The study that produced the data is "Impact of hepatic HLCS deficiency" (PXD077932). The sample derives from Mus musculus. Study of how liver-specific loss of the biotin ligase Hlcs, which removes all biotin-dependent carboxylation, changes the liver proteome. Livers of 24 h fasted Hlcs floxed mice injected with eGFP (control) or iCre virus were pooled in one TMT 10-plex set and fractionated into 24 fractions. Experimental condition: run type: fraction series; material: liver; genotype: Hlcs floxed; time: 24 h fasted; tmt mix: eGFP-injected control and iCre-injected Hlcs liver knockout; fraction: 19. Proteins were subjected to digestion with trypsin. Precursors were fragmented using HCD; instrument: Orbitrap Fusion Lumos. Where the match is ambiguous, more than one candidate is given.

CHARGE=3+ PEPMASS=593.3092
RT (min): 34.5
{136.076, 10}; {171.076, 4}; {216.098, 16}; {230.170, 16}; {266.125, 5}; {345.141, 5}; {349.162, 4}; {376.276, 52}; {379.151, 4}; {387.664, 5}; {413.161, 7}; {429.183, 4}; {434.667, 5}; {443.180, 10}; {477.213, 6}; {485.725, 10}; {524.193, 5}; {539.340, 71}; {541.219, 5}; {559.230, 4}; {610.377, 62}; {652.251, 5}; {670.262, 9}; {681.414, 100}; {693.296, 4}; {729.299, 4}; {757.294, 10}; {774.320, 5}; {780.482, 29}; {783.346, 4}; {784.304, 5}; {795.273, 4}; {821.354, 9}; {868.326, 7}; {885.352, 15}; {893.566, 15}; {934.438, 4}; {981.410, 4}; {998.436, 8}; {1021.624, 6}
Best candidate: TNEQM[+15.9949]HQLVAAYK[+229.1629] (prob. 0.95)
Mods: oxidation on M5 and a TMT 6/10/11-plex tag on K13 | Elemental formula: C74[13C]4H125N20[15N]O24S | Error: +1.5 ppm | Matched intensity: 87% | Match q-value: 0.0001 | Order not shown by the fragments: T1-N2, Q4-H6
Fragment ions: 376.276 (y1+); 539.340 (y2+); 610.377 (y3+); 681.414 (y4+); 780.482 (y5+); 893.566 (y6+); 1021.624 (y7+); 216.098 (b2+); 345.141 (b3+); 757.294 (b6+); 379.151 (b6++); 885.352 (b7+); 443.180 (b7++); 998.436 (b8+); 693.296 (b6-CH4SO+); 821.354 (b7-CH4SO+); 868.326 (b7-NH3+); 434.667 (b7-NH3++); 934.438 (b8-CH4SO+); 981.410 (b8-NH3+); 729.299 (a6+); 266.125 (internal HQ); 413.161 (internal QM[+15.9949]H); 541.219 (internal QM[+15.9949]HQ); 136.076 (Y immonium); 230.170 (intact tag)